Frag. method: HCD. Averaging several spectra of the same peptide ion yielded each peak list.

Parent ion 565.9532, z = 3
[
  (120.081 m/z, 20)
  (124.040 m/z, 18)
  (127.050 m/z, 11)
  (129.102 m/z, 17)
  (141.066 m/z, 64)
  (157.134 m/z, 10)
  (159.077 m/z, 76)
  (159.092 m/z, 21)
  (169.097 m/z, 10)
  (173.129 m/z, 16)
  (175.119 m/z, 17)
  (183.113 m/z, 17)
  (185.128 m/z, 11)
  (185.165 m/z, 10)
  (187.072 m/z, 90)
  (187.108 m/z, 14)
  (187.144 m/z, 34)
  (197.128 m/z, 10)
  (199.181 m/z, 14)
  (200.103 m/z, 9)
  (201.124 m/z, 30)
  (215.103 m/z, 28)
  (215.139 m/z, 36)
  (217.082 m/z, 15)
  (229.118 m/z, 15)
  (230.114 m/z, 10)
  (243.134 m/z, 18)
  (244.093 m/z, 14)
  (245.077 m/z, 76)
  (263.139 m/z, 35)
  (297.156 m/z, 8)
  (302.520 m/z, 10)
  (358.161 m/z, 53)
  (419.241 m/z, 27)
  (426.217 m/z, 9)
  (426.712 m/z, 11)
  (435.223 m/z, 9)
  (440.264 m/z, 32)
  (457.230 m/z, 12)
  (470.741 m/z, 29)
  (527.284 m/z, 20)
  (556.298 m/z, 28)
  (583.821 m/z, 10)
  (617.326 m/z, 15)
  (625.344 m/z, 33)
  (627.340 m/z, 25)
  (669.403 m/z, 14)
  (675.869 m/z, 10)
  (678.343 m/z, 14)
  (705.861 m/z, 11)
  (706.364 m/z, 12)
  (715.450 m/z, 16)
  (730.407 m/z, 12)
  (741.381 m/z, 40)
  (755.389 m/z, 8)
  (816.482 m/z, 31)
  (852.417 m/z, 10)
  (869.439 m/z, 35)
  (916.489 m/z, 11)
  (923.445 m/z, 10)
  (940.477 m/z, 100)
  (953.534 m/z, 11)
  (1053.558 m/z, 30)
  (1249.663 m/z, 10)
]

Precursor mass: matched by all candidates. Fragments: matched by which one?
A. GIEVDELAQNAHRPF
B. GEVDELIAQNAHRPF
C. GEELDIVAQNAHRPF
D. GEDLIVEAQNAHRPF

B

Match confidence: secure, 99%
Ions assigned:
y2 263.139
y3 419.241
y4 556.298
y5 627.340
y6 741.381
y7 869.439
y7^2 435.223
y8 940.477
y8^2 470.741
y9 1053.558
y9^2 527.284
y10^2 583.821
y12^2 705.861
y13^2 755.389
b2 187.072
y7-NH3 852.417
y7-NH3^2 426.712
y8-NH3 923.445
a2 159.077
int(IA-CO) 157.134
int(IA) 185.128
int(VD-CO) 187.108
int(AQ) 200.103
int(EV-CO) 201.124
int(VD) 215.103
int(EL-CO) 215.139
int(DE-CO) 217.082
int(EV) 229.118
int(EL) 243.134
int(DE) 245.077
int(DEL) 358.161
int(VDEL) 457.230
imm. F 120.081
y12^2 13C 706.364